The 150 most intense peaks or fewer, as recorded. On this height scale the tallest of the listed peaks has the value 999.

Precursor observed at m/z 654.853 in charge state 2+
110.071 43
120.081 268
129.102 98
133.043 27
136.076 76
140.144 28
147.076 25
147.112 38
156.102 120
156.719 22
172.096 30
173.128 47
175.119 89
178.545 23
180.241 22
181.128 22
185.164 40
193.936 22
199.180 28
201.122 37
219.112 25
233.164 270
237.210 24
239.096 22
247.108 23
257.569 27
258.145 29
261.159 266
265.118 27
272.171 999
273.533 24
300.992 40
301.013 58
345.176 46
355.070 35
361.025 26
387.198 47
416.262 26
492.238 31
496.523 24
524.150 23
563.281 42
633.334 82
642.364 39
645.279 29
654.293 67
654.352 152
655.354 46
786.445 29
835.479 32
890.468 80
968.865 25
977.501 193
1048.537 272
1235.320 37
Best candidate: LFASGK[+72.0211]FVDPR
Confidence: 0.90
Competing matches: -
PTMs: lactylation on K6 | Formula: C61H93N15O17 | Calculated mass: 1307.6874 Da | Explained intensity: 62% | Bonds covered: 7 of 10 | Protein match: Mitochondrial enolase superfamily member 1 (LOC113208026, A0A9C6XAM7) | Observed mass: 1307.691 Da
Ion assignments: 175.12 (y1); 272.17 (y2); 387.20 (y3); 633.33 (y5); 890.47 (y7); 977.50 (y8); 1048.54 (y9); 261.16 (b2); 233.16 (a2); 219.11 (int(FA)); 258.15 (int(GK[+72.0211])); 345.18 (int(SGK[+72.0211])); 120.08 (Imm-F)

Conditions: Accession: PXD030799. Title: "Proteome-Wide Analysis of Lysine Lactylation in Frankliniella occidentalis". Derived from Frankliniella sp. BIOUG14947-G11. Sample conditions: material: whole insect; extract: anti-lactyllysine immunoaffinity enrichment. The digesting enzyme was trypsin. These are HCD spectra acquired on Q Exactive HF.